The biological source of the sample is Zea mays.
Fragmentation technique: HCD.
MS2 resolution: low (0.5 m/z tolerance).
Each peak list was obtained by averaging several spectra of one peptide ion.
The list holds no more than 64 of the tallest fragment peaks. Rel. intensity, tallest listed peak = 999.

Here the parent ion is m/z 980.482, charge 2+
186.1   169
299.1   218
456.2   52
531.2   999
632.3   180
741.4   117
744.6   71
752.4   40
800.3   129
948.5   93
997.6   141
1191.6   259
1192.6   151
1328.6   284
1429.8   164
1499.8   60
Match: NAIYAVHVEYGPDPASTR [0.90]
Chemical formula: C87H130N24O28 | Calculated mass: 1958.9486 Da | Residues the ladder does not order: N1-A2, Y4-V6, V8-E9, G11-D13, P14-R18
Ions assigned: 186.1 = b2, 299.1 = b3, 531.2 = y5, 632.3 = b6, 741.4 = a7, 752.4 = b7-NH3, 800.3 = y8, 997.6 = b9, 1191.6 = y11, 1192.6 = y11 M+1, 1328.6 = y12, 1429.8 = b13